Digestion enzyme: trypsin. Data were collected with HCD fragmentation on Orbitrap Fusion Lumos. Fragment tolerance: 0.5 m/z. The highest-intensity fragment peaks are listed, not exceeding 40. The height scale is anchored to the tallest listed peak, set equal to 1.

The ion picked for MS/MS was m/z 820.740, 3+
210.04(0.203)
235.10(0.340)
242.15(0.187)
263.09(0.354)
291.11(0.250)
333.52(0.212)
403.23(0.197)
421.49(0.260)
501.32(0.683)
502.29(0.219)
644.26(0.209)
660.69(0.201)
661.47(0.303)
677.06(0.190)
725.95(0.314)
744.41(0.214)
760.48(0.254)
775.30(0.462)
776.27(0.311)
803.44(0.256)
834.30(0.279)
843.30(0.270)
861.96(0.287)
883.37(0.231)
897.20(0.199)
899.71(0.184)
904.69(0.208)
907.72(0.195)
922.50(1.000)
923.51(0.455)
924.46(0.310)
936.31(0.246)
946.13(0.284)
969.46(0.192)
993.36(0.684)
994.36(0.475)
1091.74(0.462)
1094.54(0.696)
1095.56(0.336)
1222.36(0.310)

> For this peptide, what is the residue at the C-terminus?
Lysine [K].

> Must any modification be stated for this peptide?
Yes. Reportable: carbamidomethylation on C17.

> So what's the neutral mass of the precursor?
The expression (m/z − 1.00728) × 3 evaluates to 2459.198 Da.

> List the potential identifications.
VYGTIQNFPAFQTAFNC[Carbamidomethyl]PLGSK
Confidence: 99%

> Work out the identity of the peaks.
mz,ion
235.10,a2
263.09,b2
291.11,y3
403.23,b4-H2O
501.32,y5
502.29,y5 isotope
644.26,b6-H2O or y6-NH3
661.47,y6
760.48,y14-H2O²⁺
775.30,y7
843.30,y15²⁺ or b15²⁺
922.50,y8
993.36,y9
994.36,y9 isotope
1091.74,b10
1094.54,y10
1095.56,y10 isotope
1222.36,y11